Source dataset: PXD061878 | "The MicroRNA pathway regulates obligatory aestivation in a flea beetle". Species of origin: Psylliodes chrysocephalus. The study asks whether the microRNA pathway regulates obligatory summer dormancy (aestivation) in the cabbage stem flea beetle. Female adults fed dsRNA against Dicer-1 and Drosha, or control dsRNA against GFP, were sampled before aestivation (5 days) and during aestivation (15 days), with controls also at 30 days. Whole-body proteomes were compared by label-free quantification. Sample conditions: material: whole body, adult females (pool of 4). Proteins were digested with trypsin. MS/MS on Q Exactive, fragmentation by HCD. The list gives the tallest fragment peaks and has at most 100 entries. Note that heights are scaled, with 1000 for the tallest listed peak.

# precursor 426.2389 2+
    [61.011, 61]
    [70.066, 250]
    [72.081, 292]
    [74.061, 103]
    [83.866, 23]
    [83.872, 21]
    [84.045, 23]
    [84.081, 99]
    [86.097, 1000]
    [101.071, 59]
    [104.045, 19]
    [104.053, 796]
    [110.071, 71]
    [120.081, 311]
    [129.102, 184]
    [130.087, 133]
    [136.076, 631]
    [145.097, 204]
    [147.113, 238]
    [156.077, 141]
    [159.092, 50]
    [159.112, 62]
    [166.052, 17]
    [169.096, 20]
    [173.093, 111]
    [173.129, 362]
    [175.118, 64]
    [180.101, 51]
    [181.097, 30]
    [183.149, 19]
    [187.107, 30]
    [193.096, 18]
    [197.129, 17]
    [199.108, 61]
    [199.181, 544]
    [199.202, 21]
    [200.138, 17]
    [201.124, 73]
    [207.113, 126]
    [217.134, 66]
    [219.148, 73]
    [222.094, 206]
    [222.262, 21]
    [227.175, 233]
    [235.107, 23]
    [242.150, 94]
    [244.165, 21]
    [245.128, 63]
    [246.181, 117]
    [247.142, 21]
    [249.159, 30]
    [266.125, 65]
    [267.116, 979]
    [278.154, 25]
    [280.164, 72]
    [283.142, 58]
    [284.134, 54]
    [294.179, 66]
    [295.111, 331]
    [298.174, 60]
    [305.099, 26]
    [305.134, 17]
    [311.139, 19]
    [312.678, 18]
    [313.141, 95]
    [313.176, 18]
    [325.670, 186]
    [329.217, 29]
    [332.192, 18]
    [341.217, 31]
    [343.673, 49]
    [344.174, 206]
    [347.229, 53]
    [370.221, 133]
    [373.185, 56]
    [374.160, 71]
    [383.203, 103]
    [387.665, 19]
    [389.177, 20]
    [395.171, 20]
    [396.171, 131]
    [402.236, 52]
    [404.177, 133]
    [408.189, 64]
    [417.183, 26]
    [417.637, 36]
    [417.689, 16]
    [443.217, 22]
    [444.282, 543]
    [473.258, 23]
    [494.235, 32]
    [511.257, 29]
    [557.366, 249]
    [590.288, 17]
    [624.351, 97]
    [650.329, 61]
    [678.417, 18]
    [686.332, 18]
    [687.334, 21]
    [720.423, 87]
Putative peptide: MYIPTVK
Match confidence: 99%
Calculated monoisotopic mass: 850.4623 Da; Precursor error: +1.2 ppm; Cleavages seen: 6 of 6; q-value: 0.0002; Source protein: Acid phosphatase (PSYICH_LOCUS10481, A0A9P0D4T7); Stretches of unproven order: none
What each peak is: immonium P 70.066; immonium V 72.081; immonium T 74.061; immonium K-NH3 84.081; immonium L/I 86.097; immonium M 104.053; y1-H2O 129.102; y1-NH3 130.087; immonium Y 136.076; y1 147.113; int(TV-CO) 173.129; int(PT-H2O) 181.097; int(PT) 199.108; int(TV) 201.124; y2 246.181; a2 267.116; int(PTV-H2O) 280.164; b2 295.111; int(PTV) 298.174; y3-H2O 329.217; y3 347.229; y4 444.282; y5 557.366; y6 720.423